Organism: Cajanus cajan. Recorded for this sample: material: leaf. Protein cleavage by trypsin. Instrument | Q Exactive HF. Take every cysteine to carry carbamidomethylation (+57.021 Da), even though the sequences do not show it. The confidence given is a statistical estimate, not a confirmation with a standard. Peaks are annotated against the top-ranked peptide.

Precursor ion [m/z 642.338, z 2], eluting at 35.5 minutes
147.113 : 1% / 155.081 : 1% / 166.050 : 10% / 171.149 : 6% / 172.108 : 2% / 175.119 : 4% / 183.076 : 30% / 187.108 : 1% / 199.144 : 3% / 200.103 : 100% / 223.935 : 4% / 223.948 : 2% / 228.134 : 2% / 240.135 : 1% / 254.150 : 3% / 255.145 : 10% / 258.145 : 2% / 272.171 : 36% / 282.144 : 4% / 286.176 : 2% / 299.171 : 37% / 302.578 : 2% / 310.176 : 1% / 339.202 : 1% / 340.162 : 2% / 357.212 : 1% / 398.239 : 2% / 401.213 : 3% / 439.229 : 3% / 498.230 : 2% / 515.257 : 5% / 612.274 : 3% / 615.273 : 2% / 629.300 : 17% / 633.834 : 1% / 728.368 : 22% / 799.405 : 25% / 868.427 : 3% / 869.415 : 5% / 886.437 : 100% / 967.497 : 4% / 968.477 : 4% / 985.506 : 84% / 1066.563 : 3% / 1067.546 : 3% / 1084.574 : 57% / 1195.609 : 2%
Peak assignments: 175.119 is y1 +R | 272.171 is y2 +P | 401.213 is y3 +E | 515.257 is y4 +N | 629.300 is y5 +N | 728.368 is y6 +V | 799.405 is y7 +A | 886.437 is y8 +S | 985.506 is y9 +V | 1084.574 is y10 +V | 200.103 is b2 +AQ | 299.171 is b3 +V | 398.239 is b4 +V | 255.145 is y2-NH3 | 498.230 is y4-NH3 | 612.274 is y5-NH3 | 868.427 is y8-H2O | 869.415 is y8-NH3 | 967.497 is y9-H2O | 968.477 is y9-NH3 | 1066.563 is y10-H2O | 1067.546 is y10-NH3 | 1195.609 is y11-NH3 | 183.076 is b2-NH3 | 282.144 is b3-NH3 | 172.108 is a2 | 171.149 is VV-CO internal | 187.108 is VS internal | 199.144 is VV internal | 228.134 is QV internal | 240.135 is VSA-H2O internal | 258.145 is VSA internal | 286.176 is VVS internal | 357.212 is VVSA internal
Candidate: AQVVSAVNNEPR (99%)
Modifications: none; Chemical formula: C53H90N18O19; Share of listed intensity explained: 94%; Cleavages seen: 10 of 11; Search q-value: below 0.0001; Stretches of unproven order: A1-Q2